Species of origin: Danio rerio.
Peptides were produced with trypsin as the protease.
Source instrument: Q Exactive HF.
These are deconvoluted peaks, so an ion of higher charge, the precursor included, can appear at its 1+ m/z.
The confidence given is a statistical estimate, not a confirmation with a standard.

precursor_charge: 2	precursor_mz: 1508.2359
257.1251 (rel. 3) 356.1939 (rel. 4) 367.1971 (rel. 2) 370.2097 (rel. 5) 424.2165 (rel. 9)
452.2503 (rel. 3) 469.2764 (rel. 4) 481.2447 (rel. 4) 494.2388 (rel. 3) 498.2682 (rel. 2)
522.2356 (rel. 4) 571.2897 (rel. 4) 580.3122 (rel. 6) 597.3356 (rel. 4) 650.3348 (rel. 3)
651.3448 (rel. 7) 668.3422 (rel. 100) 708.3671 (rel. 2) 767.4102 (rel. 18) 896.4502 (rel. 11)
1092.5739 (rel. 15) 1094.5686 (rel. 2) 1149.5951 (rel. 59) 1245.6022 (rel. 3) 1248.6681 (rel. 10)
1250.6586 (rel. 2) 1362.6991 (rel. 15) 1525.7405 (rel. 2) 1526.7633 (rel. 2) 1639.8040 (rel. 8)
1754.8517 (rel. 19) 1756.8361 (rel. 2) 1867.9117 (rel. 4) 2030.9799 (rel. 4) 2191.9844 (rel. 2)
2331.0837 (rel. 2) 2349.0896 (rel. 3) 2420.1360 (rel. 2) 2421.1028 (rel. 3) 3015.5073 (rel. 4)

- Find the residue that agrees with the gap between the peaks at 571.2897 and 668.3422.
  A gap of 97.0525 fits proline (P), residue mass 97.0528.

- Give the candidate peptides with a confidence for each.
  VAANLQAGTC[+57.0215]YINNYNVGPVEVPFGGYK
Confidence: 0.99

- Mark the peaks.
  internal AAN at 257.13 | b4 at 356.19 | y3 at 367.20 | internal AANL at 370.21 | y4 at 424.22 | b5-NH3 at 452.25 | b5 at 469.28 | internal PFGGY at 522.24 | y5 at 571.29 | b6-NH3 at 580.31 | b6 at 597.34 | b7-NH3 at 651.34 | y6 at 668.34 | b8-NH3 at 708.37 | y7 at 767.41 | y8 at 896.45 | y10 at 1092.57 | y11 at 1149.60 | b12-NH3 at 1245.60 | y12 at 1248.67 | y13 at 1362.70 | y15 at 1639.80 | b22-NH3 at 2331.08

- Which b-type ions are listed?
  b4, b5 and b6.

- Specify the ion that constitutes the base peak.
  That peak, m/z 668.3422, is y6: the last 6 residues (PFGGYK), charge 1+.

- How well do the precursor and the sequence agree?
  The m/z should be 1508.2371 in theory, so the error is -0.8 ppm.

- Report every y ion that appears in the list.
  y3, y4, y5, y6, y7, y8, y10, y11, y12, y13 and y15.